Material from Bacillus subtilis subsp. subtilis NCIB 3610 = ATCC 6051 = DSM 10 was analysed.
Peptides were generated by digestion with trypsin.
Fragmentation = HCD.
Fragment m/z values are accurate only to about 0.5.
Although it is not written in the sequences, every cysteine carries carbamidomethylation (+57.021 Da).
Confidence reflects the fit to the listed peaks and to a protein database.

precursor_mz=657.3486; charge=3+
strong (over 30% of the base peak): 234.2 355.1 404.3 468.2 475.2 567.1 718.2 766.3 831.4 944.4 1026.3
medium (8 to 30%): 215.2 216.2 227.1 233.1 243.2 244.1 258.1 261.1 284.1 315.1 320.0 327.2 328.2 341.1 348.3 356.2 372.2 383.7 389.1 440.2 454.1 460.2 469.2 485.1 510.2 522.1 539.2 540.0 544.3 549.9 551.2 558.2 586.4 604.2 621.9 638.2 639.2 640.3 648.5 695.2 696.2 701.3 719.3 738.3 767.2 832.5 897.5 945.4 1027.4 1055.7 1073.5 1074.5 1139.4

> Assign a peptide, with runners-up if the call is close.
1) PEQIVAGAMELLNEAGISK [very high, 99%]

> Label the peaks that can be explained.
234.2 -> y_2, 404.3 -> y_4, 475.2 -> y_5, 604.2 -> y_6, 718.2 -> y_7, 831.4 -> y_8, 944.4 -> y_9, 1073.5 -> y_10, 227.1 -> b_2, 355.1 -> b_3, 468.2 -> b_4, 567.1 -> b_5, 695.2 -> b_7, 766.3 -> b_8, 897.5 -> b_9, 1026.3 -> b_10, 1139.4 -> b_11, 440.2 -> b_9-18^2+ or a_4, 638.2 -> b_6 or y_12^2+, 356.2 -> b_3 isotope, 469.2 -> b_4 isotope, 696.2 -> b_7 isotope, 719.3 -> y_7 isotope, 767.2 -> b_8 isotope, 832.5 -> y_8 isotope, 945.4 -> y_9 isotope, 1027.4 -> b_10 isotope, 1074.5 -> y_10 isotope

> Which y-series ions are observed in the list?
y2, y4, y5, y6, y7, y8, y9 and y10.

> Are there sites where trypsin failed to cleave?
No site was missed.

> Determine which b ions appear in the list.
b2, b3, b4, b5, b7, b8, b9, b10 and b11.

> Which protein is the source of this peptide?
Iron uptake system component EfeM (efeM, P39596), residues 269 to 287.